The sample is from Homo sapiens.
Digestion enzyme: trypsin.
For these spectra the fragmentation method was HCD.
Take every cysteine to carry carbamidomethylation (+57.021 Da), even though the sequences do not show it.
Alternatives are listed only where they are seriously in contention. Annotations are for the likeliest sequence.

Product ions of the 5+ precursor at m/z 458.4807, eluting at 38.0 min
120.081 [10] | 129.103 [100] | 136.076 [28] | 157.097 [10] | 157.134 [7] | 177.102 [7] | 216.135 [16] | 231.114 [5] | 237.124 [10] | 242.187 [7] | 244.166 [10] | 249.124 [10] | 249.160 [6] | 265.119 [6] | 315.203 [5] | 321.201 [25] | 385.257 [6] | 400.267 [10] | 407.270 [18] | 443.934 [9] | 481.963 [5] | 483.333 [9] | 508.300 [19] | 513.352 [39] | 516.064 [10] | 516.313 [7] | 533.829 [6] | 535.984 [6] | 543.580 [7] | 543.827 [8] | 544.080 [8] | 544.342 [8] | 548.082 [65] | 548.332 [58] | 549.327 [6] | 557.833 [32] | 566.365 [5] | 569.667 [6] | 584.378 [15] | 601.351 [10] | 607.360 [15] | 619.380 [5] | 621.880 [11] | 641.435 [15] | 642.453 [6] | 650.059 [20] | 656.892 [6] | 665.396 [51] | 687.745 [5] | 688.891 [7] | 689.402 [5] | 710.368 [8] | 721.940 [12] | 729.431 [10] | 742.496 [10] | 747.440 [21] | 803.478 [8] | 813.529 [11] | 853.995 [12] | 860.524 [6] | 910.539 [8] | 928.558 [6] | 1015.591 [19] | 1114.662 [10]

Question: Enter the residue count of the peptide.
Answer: Residues: 21.

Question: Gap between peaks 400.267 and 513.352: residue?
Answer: Delta = 113.085; match: leucine or isoleucine (L/I) (residue mass 113.084).

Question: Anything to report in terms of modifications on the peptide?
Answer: None to report.

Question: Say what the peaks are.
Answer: a(2)+ 129.103 | immonium Y 136.076 | b(2)+ 157.097 | internal SK 216.135 | internal TY-CO 237.124 | internal IK 242.187 | y(2)+ 244.166 | internal TY 265.119 | internal SKV 315.203 | y(3)+ 400.267 | y(7)++ 407.270 | y(12)+++ 443.934 | y(9)++ 508.300 | y(4)+ 513.352 | y(14)+++ 535.984 | y(10)++ 557.833 | y(15)+++ 569.667 | y(16)+++ 607.360 | y(11)++ 621.880 | y(17)+++ 650.059 | y(12)++ 665.396 | y(13)++ 721.940 | y(6)+ 742.496 | y(14)++ 803.478 | y(7)+ 813.529 | y(15)++ 853.995 | y(16)++ 910.539 | y(8)+ 928.558 | y(9)+ 1015.591 | y(10)+ 1114.662

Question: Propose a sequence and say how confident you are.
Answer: VGAIKLTYISKVSDATKLRPK [confident]

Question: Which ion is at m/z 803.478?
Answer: The ion at m/z 803.478 is y(14)++, corresponding to the last 14 residues (YISKVSDATKLRPK), charge 2+.

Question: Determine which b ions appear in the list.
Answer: b2.

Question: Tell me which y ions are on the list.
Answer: y2, y3, y4, y6, y7, y8, y9, y10, y11, y12, y13, y14, y15, y16 and y17.

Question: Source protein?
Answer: Pleckstrin homology domain-containing family A member 1 (PLEKHA1, Q9HB21), residues 56 to 76.